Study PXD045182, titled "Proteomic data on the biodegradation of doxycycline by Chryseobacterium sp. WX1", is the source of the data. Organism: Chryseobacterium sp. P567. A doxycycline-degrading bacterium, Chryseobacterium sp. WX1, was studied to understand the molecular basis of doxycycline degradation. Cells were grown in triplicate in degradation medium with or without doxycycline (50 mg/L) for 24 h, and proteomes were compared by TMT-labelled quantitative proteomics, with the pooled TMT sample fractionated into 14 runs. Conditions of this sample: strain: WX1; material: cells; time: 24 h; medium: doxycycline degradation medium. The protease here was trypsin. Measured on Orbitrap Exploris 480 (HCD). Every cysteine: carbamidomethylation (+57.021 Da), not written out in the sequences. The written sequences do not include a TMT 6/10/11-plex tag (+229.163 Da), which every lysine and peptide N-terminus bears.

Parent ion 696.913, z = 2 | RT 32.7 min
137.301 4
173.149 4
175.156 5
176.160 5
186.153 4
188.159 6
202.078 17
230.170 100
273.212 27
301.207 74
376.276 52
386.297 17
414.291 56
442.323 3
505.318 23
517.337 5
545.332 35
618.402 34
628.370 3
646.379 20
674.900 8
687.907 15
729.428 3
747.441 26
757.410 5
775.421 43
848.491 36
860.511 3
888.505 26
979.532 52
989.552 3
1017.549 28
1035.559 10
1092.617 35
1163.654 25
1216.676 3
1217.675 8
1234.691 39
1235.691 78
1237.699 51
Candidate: AIMTELEK [0.99]
Calculated monoisotopic mass: 1391.8100 Da; Bond coverage: 7 of 7; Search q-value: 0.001; Observed mass: 1391.811 Da; Order not shown by the fragments: none
Fragment ions: 230.170 (cleaved tag), 273.212 (a1), 301.207 (b1), 376.276 (y1), 386.297 (a2), 414.291 (b2), 505.318 (y2), 517.337 (a3), 545.332 (b3), 618.402 (y3), 628.370 (b4-H2O), 646.379 (b4), 687.907 (precursor-H2O^2), 729.428 (y4-H2O), 747.441 (y4), 757.410 (b5-H2O), 775.421 (b5), 848.491 (y5), 860.511 (a6), 888.505 (b6), 979.532 (y6), 989.552 (a7), 1017.549 (b7), 1092.617 (y7)